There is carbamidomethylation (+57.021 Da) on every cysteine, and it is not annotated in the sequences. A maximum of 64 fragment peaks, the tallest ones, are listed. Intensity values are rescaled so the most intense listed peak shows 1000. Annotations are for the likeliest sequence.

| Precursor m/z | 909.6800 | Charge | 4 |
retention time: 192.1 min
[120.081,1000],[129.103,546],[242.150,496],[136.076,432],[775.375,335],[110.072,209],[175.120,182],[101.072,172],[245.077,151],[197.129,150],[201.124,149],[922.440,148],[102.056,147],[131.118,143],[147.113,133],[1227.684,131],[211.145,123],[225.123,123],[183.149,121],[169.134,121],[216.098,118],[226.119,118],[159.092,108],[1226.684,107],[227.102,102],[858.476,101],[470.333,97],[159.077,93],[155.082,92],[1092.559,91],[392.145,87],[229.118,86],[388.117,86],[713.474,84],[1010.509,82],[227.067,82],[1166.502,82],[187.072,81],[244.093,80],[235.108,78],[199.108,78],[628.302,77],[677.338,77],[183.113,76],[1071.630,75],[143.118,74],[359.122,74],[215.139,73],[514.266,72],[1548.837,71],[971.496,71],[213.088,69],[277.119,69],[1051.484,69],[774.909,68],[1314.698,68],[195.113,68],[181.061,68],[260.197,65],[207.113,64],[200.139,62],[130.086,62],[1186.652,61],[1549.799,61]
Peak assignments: 147.113 [y1] | 260.197 [y2] | 470.333 [y4] | 713.474 [y6] | 1071.630 [y9] | 1186.652 [y10] | 1314.698 [y11] | 1548.837 [y13] | 774.909 [y13^2] | 1010.509 [y17^2] | 514.266 [b5] | 628.302 [b7] | 775.375 [b8] | 922.440 [b9] | 1051.484 [b10] | 1166.502 [b11] | 129.103 [y1-18] | 130.086 [y1-17] | 359.122 [internal DEN] | 392.145 [internal FED] | 101.072 [Q immonium] | 102.056 [E immonium] | 120.081 [F immonium] | 136.076 [Y immonium]
Assignment: KGQEAGGFFEDASQ(deam)YDENLSFQDMNLSRPLLK
Conf.: moderate, 65%
Close rivals: KGQEAGGFFEDASQYDENLSFQDMNLSRPLLK with an M+1 precursor - very weak, 15%; KGQEAGGFFEDASQYDEN(deam)LSFQDMNLSRPLLK - very weak, 10%
Protein: Probable ATP-dependent RNA helicase DDX27 (DDX27, Q96GQ7)
Taxon: Homo sapiens

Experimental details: The sample originates from Homo sapiens. The sample: material: peripheral blood mononuclear cells; treatment: inflammatory stimulation plus dexamethasone; extract: nuclear proteins; method: Q Exactive LC-MS/MS. Protease: trypsin. The technique used to fragment the peptides was HCD.